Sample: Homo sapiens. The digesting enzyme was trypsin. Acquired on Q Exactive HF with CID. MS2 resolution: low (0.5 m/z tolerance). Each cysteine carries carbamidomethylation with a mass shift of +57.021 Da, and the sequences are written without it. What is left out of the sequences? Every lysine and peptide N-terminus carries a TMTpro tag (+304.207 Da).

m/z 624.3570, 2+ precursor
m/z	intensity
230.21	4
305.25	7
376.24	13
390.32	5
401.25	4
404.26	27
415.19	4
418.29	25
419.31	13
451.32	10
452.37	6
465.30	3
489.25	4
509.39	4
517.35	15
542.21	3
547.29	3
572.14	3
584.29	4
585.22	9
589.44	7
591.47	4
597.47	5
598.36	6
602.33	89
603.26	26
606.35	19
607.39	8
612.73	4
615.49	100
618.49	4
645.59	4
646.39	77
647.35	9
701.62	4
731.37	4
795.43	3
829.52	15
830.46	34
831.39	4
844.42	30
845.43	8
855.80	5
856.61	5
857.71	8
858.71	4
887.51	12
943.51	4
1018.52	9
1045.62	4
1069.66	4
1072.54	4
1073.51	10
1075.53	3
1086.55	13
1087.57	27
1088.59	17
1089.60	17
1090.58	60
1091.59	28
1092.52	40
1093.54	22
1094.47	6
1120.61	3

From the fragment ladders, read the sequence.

Charge 2+ and m/z 624.3570 put the neutral mass of the precursor at 1246.699 Da.

y series, read from the C-terminus, beginning at water plus a proton (19.018):
y? 418.29: +399.27 = an open gap
y? 602.33: +184.04 = a gap consistent with A + L/I, or P + S
y? 731.37: +129.04 = E
y? 844.42: +113.05 = L/I
Gap between the last y ion and the whole peptide (MH+): 403.29 = V with the terminal +304.21

With a proton (1.007) as the starting point, the b ladder from the N-terminus reads:
b1 404.26: +403.25 = V with the terminal +304.21
b2 517.35: +113.09 = L/I
b3 646.39: +129.04 = E
b5 830.46: +184.07 = a gap consistent with A + L/I, or P + S
b6 887.51: +57.05 = G
b7 1073.51: +186.00 = W
MH+ minus water minus the last b ion: 156.19 = R

These steps get as far as VLE[184.07 Da]GWR, leaving the gaps open. Each L may be isoleucine.

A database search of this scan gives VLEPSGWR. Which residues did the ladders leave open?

184.07: PS, 184.085 by calculation
The peptide's calculated mass is 1246.699 Da.

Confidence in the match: 99%
Ions assigned: 418.29 y3; 602.33 y5; 731.37 y6; 844.42 y7; 404.26 b1; 517.35 b2; 646.39 b3; 830.46 b5; 887.51 b6; 1073.51 b7; 401.25 y3-17; 584.29 y5-18; 585.22 y5-17; 376.24 a1; 618.49 a3; 1045.62 a7; 615.49 precursor-18(2+); 603.26 y5 iso1; 647.35 b3 iso1; 831.39 b5 iso1; 845.43 y7 iso1